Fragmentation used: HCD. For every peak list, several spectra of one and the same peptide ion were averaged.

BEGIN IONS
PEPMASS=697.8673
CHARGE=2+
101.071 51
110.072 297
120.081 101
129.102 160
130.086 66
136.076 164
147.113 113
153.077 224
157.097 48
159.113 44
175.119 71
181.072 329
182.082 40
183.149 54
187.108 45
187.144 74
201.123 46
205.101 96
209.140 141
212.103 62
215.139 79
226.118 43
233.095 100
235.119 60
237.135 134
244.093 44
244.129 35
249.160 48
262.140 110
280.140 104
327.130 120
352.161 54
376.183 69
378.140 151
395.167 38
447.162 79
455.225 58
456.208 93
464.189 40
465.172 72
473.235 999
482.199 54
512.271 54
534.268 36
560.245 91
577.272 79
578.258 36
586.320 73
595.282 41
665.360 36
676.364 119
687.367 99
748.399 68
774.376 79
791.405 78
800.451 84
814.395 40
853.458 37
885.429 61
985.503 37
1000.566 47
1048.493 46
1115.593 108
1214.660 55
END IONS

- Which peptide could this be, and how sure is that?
  [+43.0058]-HVDSLITIPNDK 99%

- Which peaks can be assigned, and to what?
  imm(H) 110.072
y1-H2O 129.102
y1-NH3 130.086
y1 147.113
a1 153.077
b1 181.072
int. IT-CO 187.144
int. SL 201.123
int. PN 212.103
int. IT 215.139
y2-H2O 244.129
y2 262.140
b2 280.140
int. PND 327.130
y3 376.183
b3 395.167
y4-H2O 455.225
y4-NH3 456.208
b4-H2O 464.189
y4 473.235
b4 482.199
b5-H2O 577.272
y5 586.320
b5 595.282
y6 687.367
b7-H2O 791.405
y7 800.451
y9 1000.566
y10 1115.593
y11 1214.660